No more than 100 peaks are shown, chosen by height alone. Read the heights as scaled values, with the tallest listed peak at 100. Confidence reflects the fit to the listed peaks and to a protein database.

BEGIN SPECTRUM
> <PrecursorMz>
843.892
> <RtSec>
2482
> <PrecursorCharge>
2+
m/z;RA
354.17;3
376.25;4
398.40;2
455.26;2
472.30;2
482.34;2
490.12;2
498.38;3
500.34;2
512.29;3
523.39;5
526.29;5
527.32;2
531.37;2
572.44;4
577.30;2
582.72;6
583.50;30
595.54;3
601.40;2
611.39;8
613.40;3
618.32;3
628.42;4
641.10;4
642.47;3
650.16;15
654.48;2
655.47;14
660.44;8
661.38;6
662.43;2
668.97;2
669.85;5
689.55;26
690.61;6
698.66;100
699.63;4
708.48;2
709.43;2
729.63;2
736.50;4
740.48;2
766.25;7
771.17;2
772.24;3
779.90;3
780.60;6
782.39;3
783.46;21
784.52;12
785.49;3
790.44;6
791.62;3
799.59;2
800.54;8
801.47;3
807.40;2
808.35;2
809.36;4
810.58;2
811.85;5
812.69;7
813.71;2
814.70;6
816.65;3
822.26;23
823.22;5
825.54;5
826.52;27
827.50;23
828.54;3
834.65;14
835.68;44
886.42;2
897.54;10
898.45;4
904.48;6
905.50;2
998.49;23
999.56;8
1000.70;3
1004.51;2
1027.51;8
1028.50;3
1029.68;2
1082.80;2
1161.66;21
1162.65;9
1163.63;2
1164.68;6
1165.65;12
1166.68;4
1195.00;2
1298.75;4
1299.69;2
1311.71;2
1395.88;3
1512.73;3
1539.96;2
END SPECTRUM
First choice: AGYPHYTNPYFSNR (confidence 0.99)
Modified residues: none; Formula: C78H103N21O22; Calculated monoisotopic mass: 1685.7587 Da; Neutral mass: 1685.769 Da
Annotation:
376.25  y3 +SNR
523.39  y4 +F
783.46  y6 +PY
897.54  y7 +N
998.49  y8 +T
1161.66  y9 +Y
1298.75  y10 +H
650.16  y10^2
698.66  y11^2 +P
526.29  b5
790.44  b7 +YT
904.48  b8 +N
1164.68  b10 +PY
1311.71  b11 +F
1512.73  b13 +SN
498.38  a5
689.55  b6 or y11-18^2
784.52  y6 isotope
791.62  b7 isotope
898.45  y7 isotope
905.50  b8 isotope
999.56  y8 isotope
1162.65  y9 isotope
1299.69  y10 isotope

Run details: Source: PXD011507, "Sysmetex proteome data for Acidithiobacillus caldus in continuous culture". Organism(s): Acidithiobacillus caldus. Reference proteome of the acidophilic sulfur-oxidising bacterium Acidithiobacillus caldus grown axenically in continuous culture, part of a biomining project studying planktonic and biofilm cells of single and mixed acidophile cultures on chalcopyrite. Acetone-precipitated proteins dissolved in urea/thiourea, reduced with DTT, alkylated with iodoacetamide, digested with LysC then trypsin, desalted on STAGE tips; nano-LC with a 180 min gradient, Orbitrap MS/MS, positive mode, data-dependent acquisition. Conditions of this sample: strain: DSM 8584; genome: GCF_000175575.2; setting: axenic continuous culture, 38 °C; medium: Mackintosh basal salt medium with 5 mM potassium tetrathionate, pH 2.0. Proteins were proteolysed with trypsin. Fragmentation: CID; instrument: LTQ Orbitrap Elite. The fragment scans are low resolution (about ±0.5 m/z).